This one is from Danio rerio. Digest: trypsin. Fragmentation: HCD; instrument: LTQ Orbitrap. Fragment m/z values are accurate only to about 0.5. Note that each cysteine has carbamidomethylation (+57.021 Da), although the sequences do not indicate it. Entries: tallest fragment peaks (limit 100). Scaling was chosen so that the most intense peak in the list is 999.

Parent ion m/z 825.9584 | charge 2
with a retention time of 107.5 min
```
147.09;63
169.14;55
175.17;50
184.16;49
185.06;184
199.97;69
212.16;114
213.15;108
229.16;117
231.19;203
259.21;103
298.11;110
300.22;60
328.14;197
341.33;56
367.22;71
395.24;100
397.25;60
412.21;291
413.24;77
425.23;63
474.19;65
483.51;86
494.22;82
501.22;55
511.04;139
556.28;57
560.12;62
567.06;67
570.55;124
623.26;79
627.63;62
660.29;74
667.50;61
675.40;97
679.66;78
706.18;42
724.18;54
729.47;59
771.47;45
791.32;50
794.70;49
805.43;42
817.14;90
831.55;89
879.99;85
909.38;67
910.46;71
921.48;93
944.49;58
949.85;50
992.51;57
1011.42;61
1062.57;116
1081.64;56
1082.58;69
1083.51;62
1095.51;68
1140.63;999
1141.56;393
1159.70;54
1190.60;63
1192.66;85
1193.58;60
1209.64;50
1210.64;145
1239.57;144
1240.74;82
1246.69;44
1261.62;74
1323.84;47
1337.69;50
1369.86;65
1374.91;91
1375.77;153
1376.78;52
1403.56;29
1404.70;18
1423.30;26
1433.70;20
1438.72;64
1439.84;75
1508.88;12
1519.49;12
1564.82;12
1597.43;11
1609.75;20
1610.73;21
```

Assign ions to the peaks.
* 175.17 = y1
* 474.19 = y4
* 831.55 = y7
* 944.49 = y8
* 1140.63 = y10
* 1239.57 = y11
* 1439.84 = y13
* 212.16 = b2
* 412.21 = b4
* 511.04 = b5
* 1062.57 = b10
* 395.24 = b4-NH3
* 494.22 = b5-NH3
* 1159.70 = b11-H2O
* 184.16 = a2
* 921.48 = a9
* 817.14 = prec-H2O(2+)
* 413.24 = b4 isotope
* 1141.56 = y10 isotope
* 1240.74 = y11 isotope

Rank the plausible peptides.
* NPAEVPVIELDISVR [99%]